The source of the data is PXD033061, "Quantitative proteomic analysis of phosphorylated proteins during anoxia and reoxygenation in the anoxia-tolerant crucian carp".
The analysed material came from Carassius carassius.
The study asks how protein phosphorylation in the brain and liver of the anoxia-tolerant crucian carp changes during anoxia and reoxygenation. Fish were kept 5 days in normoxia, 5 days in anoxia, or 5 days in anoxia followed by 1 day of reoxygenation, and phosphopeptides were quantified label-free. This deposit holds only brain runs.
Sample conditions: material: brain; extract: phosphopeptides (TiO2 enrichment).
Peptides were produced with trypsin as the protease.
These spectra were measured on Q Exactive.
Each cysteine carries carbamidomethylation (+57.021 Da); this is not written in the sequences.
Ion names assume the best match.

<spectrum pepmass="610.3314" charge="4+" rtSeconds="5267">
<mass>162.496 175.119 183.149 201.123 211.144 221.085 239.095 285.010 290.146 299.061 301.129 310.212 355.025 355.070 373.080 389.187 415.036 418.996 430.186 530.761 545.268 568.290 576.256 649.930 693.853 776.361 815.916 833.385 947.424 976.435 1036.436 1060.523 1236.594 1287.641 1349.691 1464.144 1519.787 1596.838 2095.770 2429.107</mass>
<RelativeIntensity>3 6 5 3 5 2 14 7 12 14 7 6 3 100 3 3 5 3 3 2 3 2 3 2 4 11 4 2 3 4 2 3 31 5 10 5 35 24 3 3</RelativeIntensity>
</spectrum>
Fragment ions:
175.119  y1 +R
290.146  y2 +D
833.385  y6
947.424  y7 +N
1060.523  y8 +L
530.761  y8^2
1287.641  y10 +VQ
693.853  y11^2 +V
1596.838  y13 +PL
568.290  b5-NH3
Candidate: KLDLDEKPLVVQLNWNKDDR
Estimated probability: 90%
Calculated mass: 2437.2965 Da | Mass error: -0.0 ppm | Intensity explained: 17% | Stretches of unproven order: K1-K7, P8-L9, V11-Q12, W15-D18